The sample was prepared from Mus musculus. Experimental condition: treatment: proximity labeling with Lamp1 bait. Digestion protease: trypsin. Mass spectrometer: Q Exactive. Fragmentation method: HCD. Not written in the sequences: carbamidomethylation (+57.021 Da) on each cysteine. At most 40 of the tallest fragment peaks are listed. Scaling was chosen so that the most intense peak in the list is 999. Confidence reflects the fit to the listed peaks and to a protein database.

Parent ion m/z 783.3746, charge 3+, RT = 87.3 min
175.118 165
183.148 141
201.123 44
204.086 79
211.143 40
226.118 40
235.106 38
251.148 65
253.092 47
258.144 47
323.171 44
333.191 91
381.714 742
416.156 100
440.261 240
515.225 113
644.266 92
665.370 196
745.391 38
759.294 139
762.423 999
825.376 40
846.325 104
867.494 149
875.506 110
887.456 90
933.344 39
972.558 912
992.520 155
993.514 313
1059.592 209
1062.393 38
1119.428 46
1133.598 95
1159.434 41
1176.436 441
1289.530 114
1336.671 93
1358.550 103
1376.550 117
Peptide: HDYVEDSSEGGLSPLPPQPPAR
Estimated confidence: 0.99
Other possibilities: nothing close
Formula: C102H154N28O36
Precursor mass error: -2.6 ppm
Cleavages seen: 17 of 21
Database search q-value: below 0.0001
Protein match: Protein bassoon (Bsn, O88737)
Location: 827-848
Order not shown by the fragments: H1-D2, P17-Q18, P19-A21
Matched peaks: 175.118 is y1, 183.148 is int PL-CO, 201.123 is int LS, 211.143 is int PL, 226.118 is int PQ, 253.092 is b2, 258.144 is int GLS, 323.171 is int PPQ, 333.191 is y6++, 381.714 is y7++, 416.156 is b3, 440.261 is y4, 515.225 is b4, 644.266 is b5, 665.370 is y6, 745.391 is y7-NH3, 759.294 is b6, 762.423 is y7, 846.325 is b7, 875.506 is y8, 933.344 is b8, 972.558 is y9, 1059.592 is y10, 1062.393 is b9, 1119.428 is b10, 1176.436 is b11, 1289.530 is b12, 1358.550 is b13-H2O, 1376.550 is b13